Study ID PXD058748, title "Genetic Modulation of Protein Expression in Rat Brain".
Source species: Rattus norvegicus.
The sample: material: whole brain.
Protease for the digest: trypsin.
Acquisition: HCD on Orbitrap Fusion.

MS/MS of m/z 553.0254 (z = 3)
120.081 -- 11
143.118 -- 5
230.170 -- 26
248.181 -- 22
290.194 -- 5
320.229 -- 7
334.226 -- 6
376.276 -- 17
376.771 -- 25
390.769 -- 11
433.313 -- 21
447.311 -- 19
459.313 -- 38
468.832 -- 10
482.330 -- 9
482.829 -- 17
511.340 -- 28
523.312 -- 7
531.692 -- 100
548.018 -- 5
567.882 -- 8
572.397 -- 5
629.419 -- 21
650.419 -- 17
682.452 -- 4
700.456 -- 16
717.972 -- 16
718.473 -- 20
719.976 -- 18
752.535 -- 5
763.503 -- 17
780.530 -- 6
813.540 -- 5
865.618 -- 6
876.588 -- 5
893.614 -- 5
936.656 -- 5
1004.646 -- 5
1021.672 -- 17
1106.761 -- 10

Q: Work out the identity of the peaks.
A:
y1: 376.276
y2: 523.312
b4++: 334.226
b5: 780.530
b5++: 390.769
b6: 893.614
b6++: 447.311
b7++: 482.829
b8: 1021.672
b8++: 511.340
b9++: 567.882
y2-CH4SO: 459.313
y3-CH4SO: 572.397
y4-CH4SO: 629.419
y5-CH4SO: 700.456
y6-CH4SO: 813.540
b2-NH3: 482.330
b3-NH3++: 290.194
b4-NH3: 650.419
b5-NH3: 763.503
b6-NH3: 876.588
b8-NH3: 1004.646
a5: 752.535
a6: 865.618
precursor-CH4SO+++: 531.692
intact tag: 230.170

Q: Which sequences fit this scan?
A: [TMT6plex]-LRPALLAGIM[Oxidation]K[TMT6plex] (99%)